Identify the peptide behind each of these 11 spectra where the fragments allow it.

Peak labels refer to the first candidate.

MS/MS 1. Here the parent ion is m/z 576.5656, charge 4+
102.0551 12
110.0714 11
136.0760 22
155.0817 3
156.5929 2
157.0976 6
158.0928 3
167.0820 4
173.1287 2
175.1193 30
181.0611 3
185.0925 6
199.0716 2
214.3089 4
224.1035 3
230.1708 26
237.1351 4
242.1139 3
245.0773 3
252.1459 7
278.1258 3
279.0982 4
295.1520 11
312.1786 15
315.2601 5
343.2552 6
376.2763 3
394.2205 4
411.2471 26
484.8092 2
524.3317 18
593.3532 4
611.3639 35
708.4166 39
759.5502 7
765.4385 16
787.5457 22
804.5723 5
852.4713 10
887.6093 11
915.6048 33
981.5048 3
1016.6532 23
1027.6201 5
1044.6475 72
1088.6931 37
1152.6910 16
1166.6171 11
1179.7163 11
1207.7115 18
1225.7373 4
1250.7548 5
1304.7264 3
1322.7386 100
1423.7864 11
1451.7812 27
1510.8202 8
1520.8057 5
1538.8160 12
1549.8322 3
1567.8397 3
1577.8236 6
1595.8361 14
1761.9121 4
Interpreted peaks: 175.1193 is y1, 312.1786 is y2, 156.5929 is y2(2+), 411.2471 is y3, 524.3317 is y4, 611.3639 is y5, 708.4166 is y6, 765.4385 is y7, 852.4713 is y8, 981.5048 is y9, 343.2552 is b1, 787.5457 is b3, 915.6048 is b4, 1044.6475 is b5, 1207.7115 is b6, 1322.7386 is b7, 1451.7812 is b8, 1538.8160 is b9, 1595.8361 is b10, 158.0928 is y1-NH3, 295.1520 is y2-NH3, 394.2205 is y3-NH3, 593.3532 is y5-H2O, 1027.6201 is b5-NH3, 1304.7264 is b7-H2O, 1520.8057 is b9-H2O, 1577.8236 is b10-H2O, 1761.9121 is b12-H2O, 315.2601 is a1, 759.5502 is a3, 887.6093 is a4, 1016.6532 is a5, 1179.7163 is a6, 1423.7864 is a8, 1510.8202 is a9, 1567.8397 is a10, 155.0817 is internal GP, 157.0976 is internal PS-CO, 167.0820 is internal PS-H2O, 185.0925 is internal PS, 224.1035 is internal SGP-H2O, 237.1351 is internal VH, 242.1139 is internal SGP, 245.0773 is internal DE, 279.0982 is internal YD, 102.0551 is E immonium, 110.0714 is H immonium, 136.0760 is Y immonium, 230.1708 is cleaved tag
Shortlist:
  [TMT6plex]-ISK[TMT6plex]QEYDESGPSIVHR (0.99)
PTMs: a TMT 6/10/11-plex tag on the N-terminus and a TMT 6/10/11-plex tag on K3
Backbone bonds with an ion: 14 of 15
Measured neutral mass: 2302.233 Da

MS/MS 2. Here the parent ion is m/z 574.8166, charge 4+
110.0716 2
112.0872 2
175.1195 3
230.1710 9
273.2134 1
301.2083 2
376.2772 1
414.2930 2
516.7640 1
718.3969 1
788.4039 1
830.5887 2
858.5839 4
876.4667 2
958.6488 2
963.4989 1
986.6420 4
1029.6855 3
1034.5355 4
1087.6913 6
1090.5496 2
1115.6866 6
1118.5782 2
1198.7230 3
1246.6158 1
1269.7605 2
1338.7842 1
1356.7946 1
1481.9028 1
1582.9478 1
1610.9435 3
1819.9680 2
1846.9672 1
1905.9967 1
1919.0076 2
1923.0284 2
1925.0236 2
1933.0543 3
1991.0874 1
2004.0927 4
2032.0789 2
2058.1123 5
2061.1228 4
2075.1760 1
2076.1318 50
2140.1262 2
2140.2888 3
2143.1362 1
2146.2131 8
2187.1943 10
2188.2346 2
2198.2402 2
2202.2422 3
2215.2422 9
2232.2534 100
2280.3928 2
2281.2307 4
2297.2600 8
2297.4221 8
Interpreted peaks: 175.1195 is y1, 718.3969 is y6, 876.4667 is y8, 963.4989 is y9, 1034.5355 is y10, 301.2083 is b1, 414.2930 is b2, 858.5839 is b4, 986.6420 is b5, 1115.6866 is b6, 788.4039 is y7-NH3, 1246.6158 is y12-CH4SO, 1198.7230 is b7-CH4SO, 1269.7605 is b8-CH4SO, 1356.7946 is b9-CH4SO, 273.2134 is a1, 830.5887 is a4, 958.6488 is a5, 1087.6913 is a6, 112.0872 is R-NH3 immonium, 230.1710 is cleaved tag
Shortlist:
  [TMT6plex]-ALSK[TMT6plex]QEM[Oxidation]ASASSSQR[Dimethyl]GR (0.35)
Measured neutral mass: 2295.237 Da

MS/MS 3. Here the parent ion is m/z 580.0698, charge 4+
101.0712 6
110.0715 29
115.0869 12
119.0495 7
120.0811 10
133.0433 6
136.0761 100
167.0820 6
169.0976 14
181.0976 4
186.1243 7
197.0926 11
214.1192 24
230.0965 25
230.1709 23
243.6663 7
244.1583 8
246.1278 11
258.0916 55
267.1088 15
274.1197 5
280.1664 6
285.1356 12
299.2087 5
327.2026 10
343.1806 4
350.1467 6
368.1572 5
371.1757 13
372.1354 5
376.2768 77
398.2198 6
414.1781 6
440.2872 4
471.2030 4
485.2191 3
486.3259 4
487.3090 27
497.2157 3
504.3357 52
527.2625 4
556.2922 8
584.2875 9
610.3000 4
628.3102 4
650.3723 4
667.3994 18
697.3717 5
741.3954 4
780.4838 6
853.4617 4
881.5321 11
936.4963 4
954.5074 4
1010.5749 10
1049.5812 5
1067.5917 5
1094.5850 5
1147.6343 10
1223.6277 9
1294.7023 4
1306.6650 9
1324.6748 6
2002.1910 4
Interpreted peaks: 376.2768 is y1, 504.3357 is y2, 667.3994 is y3, 780.4838 is y4, 881.5321 is y5, 1010.5749 is y6, 1147.6343 is y7, 1294.7023 is y8, 214.1192 is b2, 471.2030 is b4, 584.2875 is b5, 486.3259 is y2-H2O, 487.3090 is y2-NH3, 244.1583 is y2-NH3(2+), 650.3723 is y3-NH3, 197.0926 is b2-NH3, 186.1243 is a2, 556.2922 is a5, 230.0965 is internal PC[Carbamidomethyl]-CO, 258.0916 is internal PC[Carbamidomethyl], 267.1088 is internal HE, 285.1356 is internal FH, 327.2026 is internal IGGV, 350.1467 is internal HET-H2O, 368.1572 is internal HET, 371.1757 is internal PC[Carbamidomethyl]I, 372.1354 is internal NPC[Carbamidomethyl], 398.2198 is internal LFH, 414.1781 is internal FHE, 485.2191 is internal NPC[Carbamidomethyl]I, 527.2625 is internal LFHE, 101.0712 is Q immonium, 110.0715 is H immonium, 120.0811 is F immonium, 133.0433 is C(cam) immonium, 136.0761 is Y immonium, 230.1709 is cleaved tag
Shortlist:
  VNPC[Carbamidomethyl]IGGVILFHETLYQK[TMT6plex] (0.99)
PTMs: carbamidomethylation on C4 and a TMT 6/10/11-plex tag on K18
Backbone bonds with an ion: 11 of 17
Source protein: Fructose-bisphosphate aldolase A (ALDOA, P04075)
Measured neutral mass: 2316.250 Da

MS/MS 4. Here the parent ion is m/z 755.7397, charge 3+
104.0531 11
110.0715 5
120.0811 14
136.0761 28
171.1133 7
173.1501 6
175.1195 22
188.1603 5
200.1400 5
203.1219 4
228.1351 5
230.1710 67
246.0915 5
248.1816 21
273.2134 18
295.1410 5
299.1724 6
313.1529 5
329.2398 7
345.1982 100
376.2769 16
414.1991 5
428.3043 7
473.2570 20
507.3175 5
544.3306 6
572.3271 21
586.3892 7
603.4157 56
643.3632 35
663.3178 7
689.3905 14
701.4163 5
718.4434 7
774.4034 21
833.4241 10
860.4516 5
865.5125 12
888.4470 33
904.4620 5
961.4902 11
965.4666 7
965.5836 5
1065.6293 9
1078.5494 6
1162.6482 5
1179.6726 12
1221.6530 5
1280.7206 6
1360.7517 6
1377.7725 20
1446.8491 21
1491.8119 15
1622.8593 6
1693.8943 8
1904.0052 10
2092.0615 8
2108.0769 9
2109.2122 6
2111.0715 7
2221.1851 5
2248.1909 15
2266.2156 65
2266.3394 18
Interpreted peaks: 175.1195 is y1, 603.4157 is y3, 718.4434 is y4, 865.5125 is y5, 1065.6293 is y7, 1179.6726 is y8, 1280.7206 is y9, 1377.7725 is y10, 689.3905 is y10(2+), 1491.8119 is y11, 1622.8593 is y12, 1693.8943 is y13, 345.1982 is b1, 473.2570 is b2, 572.3271 is b3, 643.3632 is b4, 774.4034 is b5, 888.4470 is b6, 586.3892 is y3-NH3, 701.4163 is y4-NH3, 1162.6482 is y8-NH3, 1360.7517 is y10-NH3, 1904.0052 is y15-NH3, 544.3306 is a3, 860.4516 is a6, 171.1133 is internal VA, 200.1400 is internal QV-CO, 228.1351 is internal QV, 246.0915 is internal MN, 295.1410 is internal NPT-H2O, 299.1724 is internal QVA, 313.1529 is internal NPT, 414.1991 is internal PTNT, 104.0531 is M immonium, 120.0811 is F immonium, 230.1710 is cleaved tag
Shortlist:
  [TMT6plex]-N[Deamidated]QVAMNPTNTVFDAK[TMT6plex]R (0.99)
PTMs: a TMT 6/10/11-plex tag on the N-terminus, deamidation on N1 and a TMT 6/10/11-plex tag on K15
Backbone bonds with an ion: 13 of 15
Source protein: Heat shock cognate 71 kDa protein (HSPA8, P11142)
Measured neutral mass: 2264.197 Da

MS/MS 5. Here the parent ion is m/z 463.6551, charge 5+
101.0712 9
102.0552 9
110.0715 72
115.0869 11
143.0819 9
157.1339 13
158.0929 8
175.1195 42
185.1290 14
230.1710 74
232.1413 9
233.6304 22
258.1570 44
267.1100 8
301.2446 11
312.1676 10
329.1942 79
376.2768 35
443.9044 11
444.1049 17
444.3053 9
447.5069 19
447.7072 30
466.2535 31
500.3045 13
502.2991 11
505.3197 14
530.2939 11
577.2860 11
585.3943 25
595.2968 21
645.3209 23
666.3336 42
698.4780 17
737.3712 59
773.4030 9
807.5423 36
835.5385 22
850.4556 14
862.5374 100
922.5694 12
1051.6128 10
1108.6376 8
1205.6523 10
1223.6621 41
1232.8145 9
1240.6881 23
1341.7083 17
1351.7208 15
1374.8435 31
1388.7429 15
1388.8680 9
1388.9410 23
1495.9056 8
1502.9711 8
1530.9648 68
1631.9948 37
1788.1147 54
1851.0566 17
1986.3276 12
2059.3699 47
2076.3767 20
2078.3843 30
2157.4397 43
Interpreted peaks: 175.1195 is y1, 232.1413 is y2, 329.1942 is y3, 466.2535 is y4, 233.6304 is y4(2+), 595.2968 is y5, 666.3336 is y6, 737.3712 is y7, 850.4556 is y8, 585.3943 is b3, 698.4780 is b4, 835.5385 is b5, 922.5694 is b6, 1051.6128 is b7, 1108.6376 is b8, 1223.6621 is b9, 1351.7208 is b10, 158.0929 is y1-NH3, 312.1676 is y3-NH3, 1205.6523 is b9-H2O, 807.5423 is a5, 101.0712 is Q immonium, 102.0552 is E immonium, 110.0715 is H immonium, 230.1710 is cleaved tag
Shortlist:
  INK[TMT6plex]LHSEGDQLLAAEHPGR (0.99)
PTMs: a TMT 6/10/11-plex tag on K3
Backbone bonds with an ion: 16 of 18
Source protein: Periplakin (PPL, O60437)
Measured neutral mass: 2313.239 Da

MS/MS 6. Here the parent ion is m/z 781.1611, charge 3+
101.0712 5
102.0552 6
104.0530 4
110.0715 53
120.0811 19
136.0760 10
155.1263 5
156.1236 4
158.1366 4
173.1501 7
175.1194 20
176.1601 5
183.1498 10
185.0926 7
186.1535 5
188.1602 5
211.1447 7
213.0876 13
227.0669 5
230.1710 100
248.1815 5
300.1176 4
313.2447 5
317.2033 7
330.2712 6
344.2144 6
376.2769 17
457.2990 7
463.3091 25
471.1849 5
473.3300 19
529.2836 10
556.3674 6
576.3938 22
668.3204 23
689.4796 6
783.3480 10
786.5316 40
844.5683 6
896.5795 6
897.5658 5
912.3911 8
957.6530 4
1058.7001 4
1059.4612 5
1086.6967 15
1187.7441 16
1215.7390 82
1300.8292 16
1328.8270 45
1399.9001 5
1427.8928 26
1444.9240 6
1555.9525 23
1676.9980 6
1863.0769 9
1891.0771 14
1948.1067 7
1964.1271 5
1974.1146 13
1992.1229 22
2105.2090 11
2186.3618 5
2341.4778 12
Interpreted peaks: 376.2769 is y1, 463.3091 is y2, 576.3938 is y3, 689.4796 is y4, 786.5316 is y5, 844.5683 is b3, 957.6530 is b4, 1086.6967 is b5, 1215.7390 is b6, 1328.8270 is b7, 1427.8928 is b8, 1555.9525 is b9, 896.5795 is y6-H2O, 897.5658 is y6-NH3, 330.2712 is a1, 1058.7001 is a5, 1187.7441 is a6, 1300.8292 is a7, 1399.9001 is a8, 2341.4778 is p, 101.0712 is Q immonium, 102.0552 is E immonium, 230.1710 is cleaved tag
Shortlist:
  K[TMT6plex]K[TMT6plex]ELEEIVQPIISK[TMT6plex] (0.98)
PTMs: a TMT 6/10/11-plex tag on K1, a TMT 6/10/11-plex tag on K2 and a TMT 6/10/11-plex tag on K14
Backbone bonds with an ion: 11 of 13
Source protein: Endoplasmic reticulum chaperone BiP (HSPA5, P11021)
Measured neutral mass: 2340.461 Da

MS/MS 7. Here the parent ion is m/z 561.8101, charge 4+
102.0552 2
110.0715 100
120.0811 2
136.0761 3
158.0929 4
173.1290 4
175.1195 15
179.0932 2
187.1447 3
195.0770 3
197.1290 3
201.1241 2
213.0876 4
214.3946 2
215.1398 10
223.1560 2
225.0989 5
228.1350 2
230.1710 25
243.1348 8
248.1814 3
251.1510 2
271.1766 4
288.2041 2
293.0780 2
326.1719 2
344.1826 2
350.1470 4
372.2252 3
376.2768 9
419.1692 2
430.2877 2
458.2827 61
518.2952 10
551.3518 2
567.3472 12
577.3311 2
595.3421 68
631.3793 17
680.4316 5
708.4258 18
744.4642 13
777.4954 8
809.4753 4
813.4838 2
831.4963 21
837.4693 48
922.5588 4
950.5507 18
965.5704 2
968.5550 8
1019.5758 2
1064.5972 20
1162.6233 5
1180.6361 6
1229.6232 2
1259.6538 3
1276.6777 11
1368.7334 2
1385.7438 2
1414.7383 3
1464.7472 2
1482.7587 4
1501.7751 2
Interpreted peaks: 175.1195 is y1, 288.2041 is y2, 518.2952 is y4, 631.3793 is y5, 744.4642 is y6, 831.4963 is y7, 968.5550 is y8, 1180.6361 is y10, 458.2827 is b1, 595.3421 is b2, 708.4258 is b3, 837.4693 is b4, 950.5507 is b5, 1064.5972 is b6, 1276.6777 is b8, 158.0929 is y1-NH3, 271.1766 is y2-NH3, 372.2252 is y3-NH3, 813.4838 is y7-H2O, 1162.6233 is y10-H2O, 577.3311 is b2-H2O, 1259.6538 is b8-NH3, 1482.7587 is b10-H2O, 430.2877 is a1, 567.3472 is a2, 680.4316 is a3, 809.4753 is a4, 922.5588 is a5, 173.1290 is internal SI-CO, 187.1447 is internal TL-CO, 197.1290 is internal TL-H2O, 201.1241 is internal SI, 213.0876 is internal PD, 215.1398 is internal TL, 223.1560 is internal HL-CO, 225.0989 is internal HS, 228.1350 is internal IN, 243.1348 is internal LE, 251.1510 is internal HL, 326.1719 is internal IET-H2O, 344.1826 is internal IET, 350.1470 is internal PDH, 102.0552 is E immonium, 110.0715 is H immonium, 230.1710 is cleaved tag
Shortlist:
  [TMT6plex]-K[Succinyl]HLEINPDHSIIETLR (0.90)
PTMs: a TMT 6/10/11-plex tag on the N-terminus and succinylation on K1
Backbone bonds with an ion: 13 of 15
Source protein: Heat shock protein HSP 90-alpha (HSP90AA1, P07900)
Measured neutral mass: 2243.211 Da

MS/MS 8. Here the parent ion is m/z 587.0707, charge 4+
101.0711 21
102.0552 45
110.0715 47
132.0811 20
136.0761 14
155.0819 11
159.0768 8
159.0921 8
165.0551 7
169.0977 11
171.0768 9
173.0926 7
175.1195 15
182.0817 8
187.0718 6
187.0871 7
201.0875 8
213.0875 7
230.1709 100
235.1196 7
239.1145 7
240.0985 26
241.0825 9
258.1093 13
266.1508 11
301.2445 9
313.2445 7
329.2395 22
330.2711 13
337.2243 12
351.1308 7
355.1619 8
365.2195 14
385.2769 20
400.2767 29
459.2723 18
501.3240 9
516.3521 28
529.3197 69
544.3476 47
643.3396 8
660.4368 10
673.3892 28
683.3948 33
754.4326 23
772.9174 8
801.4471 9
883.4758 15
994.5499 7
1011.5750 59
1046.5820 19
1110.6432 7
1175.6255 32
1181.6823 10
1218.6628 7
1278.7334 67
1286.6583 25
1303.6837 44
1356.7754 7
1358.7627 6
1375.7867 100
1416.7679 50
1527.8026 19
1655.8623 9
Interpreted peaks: 175.1195 is y1, 660.4368 is y3, 459.2723 is y5(2+), 1046.5820 is y6, 1175.6255 is y7, 1303.6837 is y8, 1416.7679 is y9, 772.9174 is y10(2+), 544.3476 is b2, 673.3892 is b3, 801.4471 is b4, 1286.6583 is y8-NH3, 643.3396 is y8-H2O(2+), 1527.8026 is y10-NH3, 1655.8623 is y11-NH3, 330.2711 is a1, 516.3521 is a2, 101.0711 is Q immonium, 102.0552 is E immonium, 159.0921 is W immonium, 230.1709 is cleaved tag
Shortlist:
  K[TMT6plex]WEQQLQEEQEQK[TMT6plex]R (0.95)
PTMs: a TMT 6/10/11-plex tag on K1 and a TMT 6/10/11-plex tag on K13
Backbone bonds with an ion: 10 of 13
Source protein: LIM domain only protein 7 (LMO7, Q8WWI1)
Measured neutral mass: 2344.254 Da

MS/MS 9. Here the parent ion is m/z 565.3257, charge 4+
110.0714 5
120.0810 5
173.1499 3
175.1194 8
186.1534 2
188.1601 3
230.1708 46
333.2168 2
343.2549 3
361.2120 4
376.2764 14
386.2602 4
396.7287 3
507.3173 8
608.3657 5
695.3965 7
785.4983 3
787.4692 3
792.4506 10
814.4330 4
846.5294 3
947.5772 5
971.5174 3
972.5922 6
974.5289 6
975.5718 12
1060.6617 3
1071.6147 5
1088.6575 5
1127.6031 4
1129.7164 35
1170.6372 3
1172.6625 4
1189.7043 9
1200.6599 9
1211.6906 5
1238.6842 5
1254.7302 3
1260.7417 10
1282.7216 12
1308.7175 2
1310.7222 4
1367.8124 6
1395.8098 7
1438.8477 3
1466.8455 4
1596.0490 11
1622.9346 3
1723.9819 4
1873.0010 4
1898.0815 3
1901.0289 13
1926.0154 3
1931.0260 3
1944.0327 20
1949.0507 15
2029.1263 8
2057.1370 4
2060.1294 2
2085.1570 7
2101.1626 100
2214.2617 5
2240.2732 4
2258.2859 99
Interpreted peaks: none made
Shortlist: no peptide assigned
Measured neutral mass: 2257.274 Da

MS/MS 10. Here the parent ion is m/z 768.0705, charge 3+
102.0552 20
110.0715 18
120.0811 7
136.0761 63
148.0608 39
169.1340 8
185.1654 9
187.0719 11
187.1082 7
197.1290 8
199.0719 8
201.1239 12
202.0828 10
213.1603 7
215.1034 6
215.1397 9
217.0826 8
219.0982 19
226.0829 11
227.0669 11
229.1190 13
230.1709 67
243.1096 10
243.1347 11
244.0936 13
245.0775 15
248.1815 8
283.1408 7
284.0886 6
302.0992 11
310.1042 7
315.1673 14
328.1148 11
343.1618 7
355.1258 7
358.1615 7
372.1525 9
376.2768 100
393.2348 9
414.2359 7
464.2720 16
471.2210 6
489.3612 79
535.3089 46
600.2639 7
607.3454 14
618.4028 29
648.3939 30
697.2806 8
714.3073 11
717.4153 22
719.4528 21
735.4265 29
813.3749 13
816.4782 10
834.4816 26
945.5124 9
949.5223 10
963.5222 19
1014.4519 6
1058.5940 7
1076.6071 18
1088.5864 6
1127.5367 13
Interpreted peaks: 376.2768 is y1, 489.3612 is y2, 618.4028 is y3, 719.4528 is y4, 834.4816 is y5, 963.5222 is y6, 1076.6071 is y7, 229.1190 is b2, 343.1618 is b3, 471.2210 is b4, 600.2639 is b5, 714.3073 is b6, 813.3749 is b7, 1014.4519 is b9, 1127.5367 is b10, 945.5124 is y6-H2O, 1058.5940 is y7-H2O, 697.2806 is b6-NH3, 201.1239 is a2, 315.1673 is a3, 358.1615 is internal IED, 372.1525 is internal ENQ, 414.2359 is internal VSNL, 102.0552 is E immonium, 230.1709 is cleaved tag
Shortlist:
  VENQENVSNLVIEDTELK[TMT6plex] (0.99)
PTMs: a TMT 6/10/11-plex tag on K18
Backbone bonds with an ion: 15 of 17
Source protein: Adenylyl cyclase-associated protein 1 (CAP1, Q01518)
Measured neutral mass: 2301.190 Da

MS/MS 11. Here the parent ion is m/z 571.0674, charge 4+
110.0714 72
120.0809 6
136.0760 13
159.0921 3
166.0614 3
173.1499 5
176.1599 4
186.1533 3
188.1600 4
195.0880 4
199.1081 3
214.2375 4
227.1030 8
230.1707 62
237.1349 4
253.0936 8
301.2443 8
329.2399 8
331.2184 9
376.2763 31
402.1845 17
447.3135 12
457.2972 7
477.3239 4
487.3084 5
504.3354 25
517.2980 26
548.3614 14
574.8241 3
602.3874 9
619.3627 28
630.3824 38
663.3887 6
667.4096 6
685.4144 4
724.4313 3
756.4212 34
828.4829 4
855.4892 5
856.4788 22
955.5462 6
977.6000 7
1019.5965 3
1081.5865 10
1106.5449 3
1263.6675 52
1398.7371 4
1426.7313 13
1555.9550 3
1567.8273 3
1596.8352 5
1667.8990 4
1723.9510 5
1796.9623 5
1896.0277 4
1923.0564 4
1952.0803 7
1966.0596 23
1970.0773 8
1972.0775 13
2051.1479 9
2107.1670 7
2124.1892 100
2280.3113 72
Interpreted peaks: 376.2763 is y1, 447.3135 is y2, 548.3614 is y3, 685.4144 is y4, 1019.5965 is b5, 574.8241 is b6(2+), 1263.6675 is b7, 1426.7313 is b8, 1596.8352 is b10, 667.4096 is y4-H2O, 724.4313 is y5-H2O, 1398.7371 is a8, 110.0714 is H immonium, 136.0760 is Y immonium, 230.1707 is cleaved tag
Shortlist:
  [TMT6plex]-MK[TMT6plex]ETAEN[Deamidated]YLGHTAK[TMT6plex] (0.99)
PTMs: a TMT 6/10/11-plex tag on the N-terminus, a TMT 6/10/11-plex tag on K2, deamidation on N7 and a TMT 6/10/11-plex tag on K14
Backbone bonds with an ion: 8 of 13
Source protein: Stress-70 protein, mitochondrial (HSPA9, P38646)
Measured neutral mass: 2280.240 Da

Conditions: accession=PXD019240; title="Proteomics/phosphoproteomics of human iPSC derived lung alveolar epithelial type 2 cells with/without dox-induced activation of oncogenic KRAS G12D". Sample origin: Homo sapiens. The digesting enzyme was trypsin. Acquisition was done on Q Exactive HF-X. These are deconvoluted peaks, so an ion of higher charge, the precursor included, can appear at its 1+ m/z.